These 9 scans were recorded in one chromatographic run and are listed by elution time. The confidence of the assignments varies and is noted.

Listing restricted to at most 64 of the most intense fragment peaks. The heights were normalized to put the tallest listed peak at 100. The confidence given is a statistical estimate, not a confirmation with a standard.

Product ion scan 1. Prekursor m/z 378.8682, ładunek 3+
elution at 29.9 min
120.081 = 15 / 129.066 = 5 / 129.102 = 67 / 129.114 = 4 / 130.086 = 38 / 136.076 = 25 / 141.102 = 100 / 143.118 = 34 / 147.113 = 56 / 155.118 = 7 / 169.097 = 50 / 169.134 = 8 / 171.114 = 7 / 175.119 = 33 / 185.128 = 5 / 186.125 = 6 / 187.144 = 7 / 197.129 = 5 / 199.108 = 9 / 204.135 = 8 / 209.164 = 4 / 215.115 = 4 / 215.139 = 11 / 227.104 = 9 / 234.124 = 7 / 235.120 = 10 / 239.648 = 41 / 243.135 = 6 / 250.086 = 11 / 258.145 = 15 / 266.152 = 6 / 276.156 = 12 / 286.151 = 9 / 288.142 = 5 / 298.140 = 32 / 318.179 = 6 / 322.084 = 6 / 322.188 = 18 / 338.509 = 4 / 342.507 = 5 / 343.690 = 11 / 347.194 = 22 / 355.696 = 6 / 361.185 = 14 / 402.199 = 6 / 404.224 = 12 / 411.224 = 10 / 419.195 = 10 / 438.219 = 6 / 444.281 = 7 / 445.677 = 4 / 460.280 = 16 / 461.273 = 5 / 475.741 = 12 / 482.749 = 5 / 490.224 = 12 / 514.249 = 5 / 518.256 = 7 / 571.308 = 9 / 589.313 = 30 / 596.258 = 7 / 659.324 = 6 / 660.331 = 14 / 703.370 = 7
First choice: AVNFK[+57.0215]EAGGGK (more likely than not, 75%) / something unlisted (less likely, 25%)
Measured neutral mass: 1133.583 Da
Identified fragments:
120.08 → imm(F)
129.10 → y1-H2O
130.09 → y1-NH3
143.12 → a2
147.11 → y1
171.11 → b2
186.13 → y2-H2O
204.14 → y2
318.18 → y4
482.75 → y9++
518.26 → y6
703.37 → y7

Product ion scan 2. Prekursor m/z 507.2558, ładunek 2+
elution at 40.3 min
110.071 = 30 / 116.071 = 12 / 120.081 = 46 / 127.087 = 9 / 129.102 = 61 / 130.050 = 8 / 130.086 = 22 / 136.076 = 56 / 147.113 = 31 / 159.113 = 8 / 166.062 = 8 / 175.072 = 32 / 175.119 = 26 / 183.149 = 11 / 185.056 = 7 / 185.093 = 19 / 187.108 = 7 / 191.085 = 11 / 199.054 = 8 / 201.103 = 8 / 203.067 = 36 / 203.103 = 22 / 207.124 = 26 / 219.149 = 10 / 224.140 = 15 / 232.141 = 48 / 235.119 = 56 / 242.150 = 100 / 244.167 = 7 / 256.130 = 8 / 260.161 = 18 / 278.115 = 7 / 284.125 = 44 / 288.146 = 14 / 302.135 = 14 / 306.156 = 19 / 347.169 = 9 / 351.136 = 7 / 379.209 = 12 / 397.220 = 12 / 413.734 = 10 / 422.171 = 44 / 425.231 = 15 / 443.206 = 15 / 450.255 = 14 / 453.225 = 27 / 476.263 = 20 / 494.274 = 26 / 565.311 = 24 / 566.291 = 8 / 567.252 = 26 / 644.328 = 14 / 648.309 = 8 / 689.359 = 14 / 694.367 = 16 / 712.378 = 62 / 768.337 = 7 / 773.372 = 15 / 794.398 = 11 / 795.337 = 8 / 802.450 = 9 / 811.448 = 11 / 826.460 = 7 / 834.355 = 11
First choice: DSVFAPHP[+15.9949]K (about even, 60%) / DSVFAPH[+15.9949]PK (less likely, 10%) / something unlisted (less likely, 30%)
The doubt is over which residue is modified.
Measured neutral mass: 1012.497 Da
Identified fragments under the best match:
110.07 → imm(H)
120.08 → imm(F)
129.10 → y1-H2O
130.09 → y1-NH3
147.11 → y1
175.07 → a2
185.06 → b2-H2O
203.07 → b2
242.15 → y2-H2O
260.16 → y2
284.13 → b3-H2O
302.14 → b3
306.16 → APH internal
379.21 → y3-H2O
397.22 → y3
453.23 → FAPH internal
476.26 → y4-H2O
494.27 → y4
565.31 → y5
712.38 → y6
811.45 → y7

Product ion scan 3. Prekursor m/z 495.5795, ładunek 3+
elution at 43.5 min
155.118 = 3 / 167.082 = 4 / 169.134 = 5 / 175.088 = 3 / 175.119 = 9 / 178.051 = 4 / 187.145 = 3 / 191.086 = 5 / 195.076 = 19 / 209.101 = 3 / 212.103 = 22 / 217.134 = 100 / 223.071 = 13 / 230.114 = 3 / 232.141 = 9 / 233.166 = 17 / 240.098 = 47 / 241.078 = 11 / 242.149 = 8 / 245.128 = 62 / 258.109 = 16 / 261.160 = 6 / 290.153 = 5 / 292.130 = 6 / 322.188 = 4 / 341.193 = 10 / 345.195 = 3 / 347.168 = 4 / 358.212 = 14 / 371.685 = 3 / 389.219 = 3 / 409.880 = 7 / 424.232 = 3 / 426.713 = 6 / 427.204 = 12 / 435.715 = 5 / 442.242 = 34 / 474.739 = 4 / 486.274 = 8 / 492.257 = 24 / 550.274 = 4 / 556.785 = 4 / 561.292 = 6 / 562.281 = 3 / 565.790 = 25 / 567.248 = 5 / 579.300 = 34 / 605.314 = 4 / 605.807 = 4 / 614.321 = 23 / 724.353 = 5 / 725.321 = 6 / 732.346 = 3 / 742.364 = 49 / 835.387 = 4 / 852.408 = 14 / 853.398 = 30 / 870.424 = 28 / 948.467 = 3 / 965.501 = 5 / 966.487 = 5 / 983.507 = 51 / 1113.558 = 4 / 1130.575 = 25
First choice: EQPFLQYHTH[+57.0215]K (more likely than not, 65%) / EQPFLQYHTHK[+57.0215] (less likely, 5%) / something unlisted (less likely, 30%)
The doubt is over which residue is modified.
Measured neutral mass: 1483.717 Da
Identified fragments under the best match:
217.13 → PF-CO internal
230.11 → a2
233.17 → FL-CO internal
240.10 → b2-H2O
242.15 → LQ internal
245.13 → PF internal
258.11 → b2
261.16 → FL internal
290.15 → y4++
292.13 → QY internal
341.19 → y2
358.21 → PFL internal
371.69 → y5++
389.22 → FLQ internal
409.88 → y9+++
424.23 → y3-H2O
426.71 → y6-H2O++
427.20 → y6-NH3++
435.72 → y6++
442.24 → y3
486.27 → QPFL internal
492.26 → y7++
556.79 → y8-H2O++
561.29 → y4-H2O
565.79 → y8++
579.30 → y4
605.31 → y9-H2O++
605.81 → y9-NH3++
614.32 → y9++
724.35 → y5-H2O
742.36 → y5
852.41 → y6-H2O
853.40 → y6-NH3
870.42 → y6
965.50 → y7-H2O
966.49 → y7-NH3
983.51 → y7
1113.56 → y8-NH3
1130.58 → y8

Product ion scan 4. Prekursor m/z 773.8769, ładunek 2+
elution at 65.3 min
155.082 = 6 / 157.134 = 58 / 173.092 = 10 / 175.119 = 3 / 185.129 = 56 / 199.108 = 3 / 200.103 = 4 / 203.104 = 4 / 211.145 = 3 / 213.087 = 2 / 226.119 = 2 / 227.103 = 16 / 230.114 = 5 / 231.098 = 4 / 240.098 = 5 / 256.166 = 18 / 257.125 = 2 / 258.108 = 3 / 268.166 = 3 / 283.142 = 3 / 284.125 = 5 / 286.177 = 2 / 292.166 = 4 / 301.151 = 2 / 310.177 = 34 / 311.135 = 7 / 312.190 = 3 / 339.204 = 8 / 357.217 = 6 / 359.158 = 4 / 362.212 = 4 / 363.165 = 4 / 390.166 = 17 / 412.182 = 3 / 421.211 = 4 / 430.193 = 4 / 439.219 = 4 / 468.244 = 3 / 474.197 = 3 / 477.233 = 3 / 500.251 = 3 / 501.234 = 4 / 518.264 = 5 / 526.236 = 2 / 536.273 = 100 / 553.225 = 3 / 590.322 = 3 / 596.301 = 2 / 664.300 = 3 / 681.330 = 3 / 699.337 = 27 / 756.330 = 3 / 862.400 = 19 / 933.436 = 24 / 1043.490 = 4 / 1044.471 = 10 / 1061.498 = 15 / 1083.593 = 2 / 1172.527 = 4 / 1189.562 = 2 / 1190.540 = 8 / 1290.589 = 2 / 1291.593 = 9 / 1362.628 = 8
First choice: ALATQ[+0.9840]QAYYPEYK (almost certain, 99%)
Molecular formula: C72H103N15O23 | Precursor error: +2.7 ppm | Share of listed intensity explained: 87% | Bond coverage: 10 of 12 | Measured neutral mass: 1545.739 Da | Order not shown by the fragments: A1-L2, Y12-K13
Identified fragments:
155.08 → AT-H2O internal
157.13 → a2
173.09 → AT internal
185.13 → b2
199.11 → PE-CO internal
200.10 → QA internal
203.10 → TQ[+0.9840]-CO internal
213.09 → TQ[+0.9840]-H2O internal
227.10 → PE internal
230.11 → Q[+0.9840]Q-CO internal
231.10 → TQ[+0.9840] internal
256.17 → b3
258.11 → Q[+0.9840]Q internal
268.17 → LAT-H2O internal
286.18 → LAT internal
292.17 → y2-H2O
310.18 → y2
339.20 → b4-H2O
357.22 → b4
359.16 → TQ[+0.9840]Q internal
363.17 → QAY internal
390.17 → YPE internal
421.21 → y3-H2O
430.19 → ATQ[+0.9840]Q internal
439.22 → y3
468.24 → b5-H2O
518.26 → y4-H2O
536.27 → y4
596.30 → b6-H2O
681.33 → y5-H2O
699.34 → y5
862.40 → y6
933.44 → y7
1043.49 → y8-H2O
1044.47 → y8-NH3
1061.50 → y8
1172.53 → y9-H2O
1190.54 → y9
1291.59 → y10
1362.63 → y11

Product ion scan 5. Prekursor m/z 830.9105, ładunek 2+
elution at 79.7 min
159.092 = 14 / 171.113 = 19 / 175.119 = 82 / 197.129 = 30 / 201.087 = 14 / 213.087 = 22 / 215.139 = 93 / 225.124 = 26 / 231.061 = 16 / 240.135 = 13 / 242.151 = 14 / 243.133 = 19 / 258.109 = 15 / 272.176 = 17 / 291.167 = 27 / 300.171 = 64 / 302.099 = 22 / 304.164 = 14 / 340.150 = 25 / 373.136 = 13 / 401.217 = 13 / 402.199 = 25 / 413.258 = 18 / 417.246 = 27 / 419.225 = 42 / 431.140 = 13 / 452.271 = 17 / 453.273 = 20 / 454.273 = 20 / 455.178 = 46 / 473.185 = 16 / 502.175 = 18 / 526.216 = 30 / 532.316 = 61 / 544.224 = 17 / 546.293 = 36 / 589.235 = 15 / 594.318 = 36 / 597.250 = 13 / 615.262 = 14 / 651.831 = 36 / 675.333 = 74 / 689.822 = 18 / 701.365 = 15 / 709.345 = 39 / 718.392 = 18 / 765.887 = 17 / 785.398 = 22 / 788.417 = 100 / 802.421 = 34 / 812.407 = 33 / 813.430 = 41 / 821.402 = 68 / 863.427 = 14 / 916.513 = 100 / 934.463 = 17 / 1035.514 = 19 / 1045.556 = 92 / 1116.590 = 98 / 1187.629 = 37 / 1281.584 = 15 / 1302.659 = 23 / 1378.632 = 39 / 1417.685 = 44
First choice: ELDDAAEKIEELER at M+1 (almost certain, 99%)
Molecular formula: C69H114N18O29 | Share of listed intensity explained: 63% | Bond coverage: 13 of 13 | Measured neutral mass: 1659.806 Da (M+1 peak) | Order not shown by the fragments: none
Identified fragments:
175.12 → y1
201.09 → AE internal
215.14 → a2
225.12 → b2-H2O
231.06 → DD internal
243.13 → b2
258.11 → DAA internal
302.10 → DDA internal
304.16 → y2
340.15 → b3-H2O
373.14 → DDAA internal
417.25 → y3
455.18 → b4-H2O
473.19 → b4
526.22 → b5-H2O
544.22 → b5
546.29 → y4
594.32 → y10++
597.25 → b6-H2O
615.26 → b6
651.83 → y11++
675.33 → y5
709.35 → y12++
765.89 → y13++
788.42 → y6
821.40 → prec-H2O++
916.51 → y7
1045.56 → y8
1116.59 → y9
1187.63 → y10
1302.66 → y11
1417.69 → y12

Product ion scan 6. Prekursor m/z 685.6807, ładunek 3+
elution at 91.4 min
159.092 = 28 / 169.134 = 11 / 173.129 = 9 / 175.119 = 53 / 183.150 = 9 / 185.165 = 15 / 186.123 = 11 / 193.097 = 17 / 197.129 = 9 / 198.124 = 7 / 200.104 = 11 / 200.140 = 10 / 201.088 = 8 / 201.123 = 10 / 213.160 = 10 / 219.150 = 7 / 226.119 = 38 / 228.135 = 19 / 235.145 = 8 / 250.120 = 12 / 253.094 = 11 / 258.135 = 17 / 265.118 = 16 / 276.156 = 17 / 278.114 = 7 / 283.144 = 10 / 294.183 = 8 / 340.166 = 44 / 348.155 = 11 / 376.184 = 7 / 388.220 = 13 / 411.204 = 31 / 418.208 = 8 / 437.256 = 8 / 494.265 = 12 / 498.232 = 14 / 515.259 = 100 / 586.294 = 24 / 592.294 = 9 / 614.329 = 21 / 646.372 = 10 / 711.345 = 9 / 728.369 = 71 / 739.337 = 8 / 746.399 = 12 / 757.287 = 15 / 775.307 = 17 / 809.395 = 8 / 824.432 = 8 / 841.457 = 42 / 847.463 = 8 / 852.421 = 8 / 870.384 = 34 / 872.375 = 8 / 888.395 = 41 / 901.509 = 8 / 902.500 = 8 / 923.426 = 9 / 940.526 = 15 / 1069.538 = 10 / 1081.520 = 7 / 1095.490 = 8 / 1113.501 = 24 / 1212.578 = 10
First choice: EYMVHDLPQVLNVPQDR at M+2 (almost certain, 99%)
Molecular formula: C90H141N25O28S | Share of listed intensity explained: 59% | Bond coverage: 9 of 16 | Measured neutral mass: 2054.020 Da (M+2 peak) | Order not shown by the fragments: E1-D6, P8-Q9, Q15-D16
Identified fragments:
169.13 → VP-CO internal
175.12 → y1
185.17 → VL-CO internal
197.13 → VP internal
198.12 → PQ-CO internal
200.14 → QV-CO internal
213.16 → VL internal
226.12 → PQ internal
228.14 → QV internal
253.09 → HD internal
258.14 → y4++
265.12 → a2
418.21 → y3
498.23 → y4-NH3
515.26 → y4
614.33 → y5
711.35 → y6-NH3
728.37 → y6
775.31 → b6
824.43 → y7-NH3
841.46 → y7
870.38 → b7-H2O
888.40 → b7
940.53 → y8
1095.49 → b9-H2O
1113.50 → b9
1212.58 → b10

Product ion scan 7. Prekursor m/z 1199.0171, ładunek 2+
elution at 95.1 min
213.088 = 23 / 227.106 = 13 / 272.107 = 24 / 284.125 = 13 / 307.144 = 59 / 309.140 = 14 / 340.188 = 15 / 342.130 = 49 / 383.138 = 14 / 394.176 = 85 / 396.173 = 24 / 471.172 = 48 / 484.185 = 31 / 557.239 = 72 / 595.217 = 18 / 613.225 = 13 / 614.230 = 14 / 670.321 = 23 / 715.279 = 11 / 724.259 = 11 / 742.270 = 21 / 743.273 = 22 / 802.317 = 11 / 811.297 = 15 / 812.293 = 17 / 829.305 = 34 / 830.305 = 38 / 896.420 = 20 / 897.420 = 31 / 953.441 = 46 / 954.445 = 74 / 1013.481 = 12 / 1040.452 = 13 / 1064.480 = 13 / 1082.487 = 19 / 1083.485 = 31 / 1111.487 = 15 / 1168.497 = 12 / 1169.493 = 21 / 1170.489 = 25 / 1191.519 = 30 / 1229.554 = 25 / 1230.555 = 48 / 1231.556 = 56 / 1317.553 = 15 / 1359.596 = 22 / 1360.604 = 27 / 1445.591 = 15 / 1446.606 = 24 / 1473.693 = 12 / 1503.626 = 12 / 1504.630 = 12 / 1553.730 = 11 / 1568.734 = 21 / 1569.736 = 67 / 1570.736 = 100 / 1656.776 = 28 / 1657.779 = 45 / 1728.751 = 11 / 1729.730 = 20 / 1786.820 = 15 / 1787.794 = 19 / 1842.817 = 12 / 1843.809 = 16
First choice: C[+39.9949]KPDEESPLEFEGPEIYSC[+57.0215]K (more likely than not, 75%) / something unlisted (less likely, 25%)
Measured neutral mass: 2396.020 Da
Identified fragments:
272.11 → b2
284.13 → EGP internal
307.14 → y2
340.19 → PLE internal
342.13 → PDE internal
394.18 → y3
471.17 → PDEE internal
484.19 → b4
557.24 → y4
595.22 → b5-H2O
613.23 → b5
670.32 → y5
724.26 → b6-H2O
742.27 → b6
811.30 → b7-H2O
829.31 → b7
896.42 → y7
953.44 → y8
1064.48 → y9-H2O
1082.49 → y9
1229.55 → y10
1568.73 → y13

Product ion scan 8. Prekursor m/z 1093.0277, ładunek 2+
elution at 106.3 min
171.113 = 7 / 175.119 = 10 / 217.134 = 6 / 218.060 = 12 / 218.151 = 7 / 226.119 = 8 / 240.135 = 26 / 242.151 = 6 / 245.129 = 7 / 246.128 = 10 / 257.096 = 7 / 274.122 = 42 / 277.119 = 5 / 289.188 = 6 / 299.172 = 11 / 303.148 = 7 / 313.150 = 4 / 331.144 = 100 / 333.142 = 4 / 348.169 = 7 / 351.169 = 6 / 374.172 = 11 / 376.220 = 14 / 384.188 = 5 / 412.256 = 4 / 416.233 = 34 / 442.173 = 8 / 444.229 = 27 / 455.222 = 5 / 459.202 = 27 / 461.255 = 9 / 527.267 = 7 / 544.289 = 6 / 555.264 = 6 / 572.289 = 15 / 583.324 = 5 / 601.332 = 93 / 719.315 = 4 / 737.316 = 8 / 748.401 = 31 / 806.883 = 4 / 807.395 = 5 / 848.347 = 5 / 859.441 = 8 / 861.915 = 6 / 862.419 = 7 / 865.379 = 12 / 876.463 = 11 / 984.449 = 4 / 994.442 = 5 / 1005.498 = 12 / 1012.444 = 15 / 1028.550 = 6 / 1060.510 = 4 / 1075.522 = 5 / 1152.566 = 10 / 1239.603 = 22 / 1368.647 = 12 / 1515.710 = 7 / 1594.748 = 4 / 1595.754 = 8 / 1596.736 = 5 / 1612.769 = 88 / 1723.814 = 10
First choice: LC[+57.0215]GLQPFESFEQFPQSAAK at M+1 (almost certain, 99%)
Molecular formula: C99H146N24O30S | Share of listed intensity explained: 82% | Bond coverage: 15 of 18 | From protein: Chorion peroxidase (Bm-pxt, A0A348B065) | Measured neutral mass: 2184.041 Da (M+1 peak) | Order not shown by the fragments: L1-C2, P14-Q15, A18-K19
Identified fragments:
171.11 → GL internal
217.13 → PF-CO internal
218.06 → C[+57.0215]G internal
218.15 → y2
226.12 → QP internal
242.15 → LQ internal
245.13 → PF internal
246.13 → a2
274.12 → b2
277.12 → FE internal
289.19 → y3
299.17 → GLQ internal
303.15 → a3
313.15 → PQS internal
331.14 → b3
374.17 → PFE internal
376.22 → y4
384.19 → PQSA internal
416.23 → a4
444.23 → b4
459.20 → C[+57.0215]GLQ internal
544.29 → a5
555.26 → b5-NH3
572.29 → b5
583.32 → y6-H2O
601.33 → y6
737.32 → PFESFE internal
748.40 → y7
806.88 → y14++
859.44 → y8-NH3
861.92 → y15-H2O++
862.42 → y15-H2O++ isotope
876.46 → y8
1005.50 → y9
1152.57 → y10
1239.60 → y11
1368.65 → y12
1515.71 → y13
1594.75 → y14-H2O
1595.75 → y14-NH3
1612.77 → y14
1723.81 → y15-NH3

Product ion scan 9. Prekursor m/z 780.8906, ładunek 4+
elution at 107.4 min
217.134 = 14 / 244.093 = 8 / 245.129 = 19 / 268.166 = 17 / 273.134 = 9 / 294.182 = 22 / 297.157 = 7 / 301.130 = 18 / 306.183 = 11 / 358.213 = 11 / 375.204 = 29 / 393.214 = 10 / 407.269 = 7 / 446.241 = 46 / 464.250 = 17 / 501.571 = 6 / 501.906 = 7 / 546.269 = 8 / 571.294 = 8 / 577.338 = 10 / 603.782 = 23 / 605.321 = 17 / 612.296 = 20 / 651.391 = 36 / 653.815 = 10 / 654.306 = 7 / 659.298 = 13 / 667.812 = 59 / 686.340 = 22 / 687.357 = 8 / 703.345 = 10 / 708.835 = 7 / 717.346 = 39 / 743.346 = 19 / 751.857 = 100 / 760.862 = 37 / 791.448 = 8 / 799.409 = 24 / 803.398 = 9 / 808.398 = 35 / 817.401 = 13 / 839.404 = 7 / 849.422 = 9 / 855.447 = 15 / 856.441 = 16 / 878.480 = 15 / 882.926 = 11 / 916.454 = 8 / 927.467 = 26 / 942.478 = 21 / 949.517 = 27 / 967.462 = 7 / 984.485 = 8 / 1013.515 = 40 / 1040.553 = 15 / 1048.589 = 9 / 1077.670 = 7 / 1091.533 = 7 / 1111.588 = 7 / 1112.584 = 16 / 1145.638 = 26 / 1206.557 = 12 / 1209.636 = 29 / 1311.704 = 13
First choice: HYTK[+57.0215]VYNQDQVSIMFPVASGM[+15.9949]PFIFK (more likely than not, 65%) / something unlisted (less likely, 35%)
Measured neutral mass: 3119.533 Da
Identified fragments:
217.13 → FP-CO internal
244.09 → QD internal
245.13 → FP internal
268.17 → PVA internal
273.13 → a2
294.18 → y2
301.13 → b2
358.21 → PFI internal
407.27 → y3
546.27 → b8++
603.78 → b9++
605.32 → y11++
651.39 → y5
659.30 → b10-NH3++
667.81 → b10++
703.35 → b17+++
708.84 → b11-NH3++
717.35 → b11++
751.86 → b12-H2O++
760.86 → b12++
791.45 → y7-CH4SO
808.40 → b13-H2O++
817.40 → b13++
849.42 → b6
855.45 → y7
878.48 → y8-CH4SO
882.93 → b14++
942.48 → y8
949.52 → y9-CH4SO
1013.52 → y9
1048.59 → y10-CH4SO
1091.53 → b8
1112.58 → y10
1145.64 → y11-CH4SO
1206.56 → b9
1209.64 → y11

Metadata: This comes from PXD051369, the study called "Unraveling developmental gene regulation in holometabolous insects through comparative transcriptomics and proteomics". The sample derives from Bombyx mori. Experimental condition: material: whole animal; time: egg, freshly laid (white); stage: egg. Cleaved with trypsin. The fragmentation method was HCD, and the measurements were made on Orbitrap Exploris 480.